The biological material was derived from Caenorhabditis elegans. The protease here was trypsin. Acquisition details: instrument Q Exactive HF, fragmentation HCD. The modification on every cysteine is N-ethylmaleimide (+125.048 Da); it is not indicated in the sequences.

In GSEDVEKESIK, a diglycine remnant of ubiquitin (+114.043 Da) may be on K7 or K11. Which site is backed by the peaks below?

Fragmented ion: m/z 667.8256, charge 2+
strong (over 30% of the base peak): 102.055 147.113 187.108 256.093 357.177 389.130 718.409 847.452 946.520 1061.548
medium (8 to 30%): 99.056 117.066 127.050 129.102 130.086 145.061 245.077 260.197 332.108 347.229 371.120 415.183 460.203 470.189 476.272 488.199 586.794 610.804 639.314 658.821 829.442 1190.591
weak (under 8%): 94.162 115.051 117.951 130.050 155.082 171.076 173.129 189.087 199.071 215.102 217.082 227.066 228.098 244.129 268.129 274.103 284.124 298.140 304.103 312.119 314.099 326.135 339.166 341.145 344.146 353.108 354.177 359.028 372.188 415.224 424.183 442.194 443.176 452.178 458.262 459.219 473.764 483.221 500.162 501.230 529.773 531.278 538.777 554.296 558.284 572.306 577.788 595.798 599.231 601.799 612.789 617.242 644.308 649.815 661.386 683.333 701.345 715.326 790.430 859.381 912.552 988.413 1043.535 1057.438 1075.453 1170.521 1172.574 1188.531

Localized to K7: GSEDVEK[+114.0429]ESIK. A modification at K7 accounts for y1 at 147.113, y3 at 347.229 and y4 at 476.272, whereas one at K11 does not.

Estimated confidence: firm, 99%
Fragment assignments:
847.452	y6
1061.548	y8
718.409	y5
187.108	internal DV-CO
389.130	b4
102.055	imm(E)
147.113	y1
946.520	y7
256.093	b3-H2O
347.229	y3
476.272	y4
145.061	b2
127.050	b2-H2O
245.077	internal ED
586.794	y9-H2O++
639.314	y10++
117.066	a2
488.199	b5
460.203	a5
829.442	y6-H2O
130.086	y1-NH3
129.102	y1-H2O
658.821	prec-H2O++
1190.591	y9
371.120	b4-H2O
470.189	b5-H2O
332.108	internal SED
260.197	y2
595.798	y9++
217.082	internal SE
274.103	b3
227.066	internal ED-H2O
531.278	y8++
199.071	internal SE-H2O
215.102	internal DV
473.764	y7++
1043.535	y8-H2O
372.188	internal EK[+114.0429]
572.306	internal K[+114.0429]ESI
344.146	internal EDV
458.262	y4-H2O
189.087	internal SE-CO
859.381	b7
1172.574	y9-H2O
415.224	y6-H2O++
617.242	b6
988.413	b8
483.221	internal EK[+114.0429]E-H2O
599.231	b6-H2O
1075.453	b9
354.177	internal EK[+114.0429]-H2O
1170.521	b10-H2O
314.099	internal SED-H2O
326.135	internal EDV-H2O
501.230	internal EK[+114.0429]E
1188.531	b10
459.219	internal K[+114.0429]ES
1057.438	b9-H2O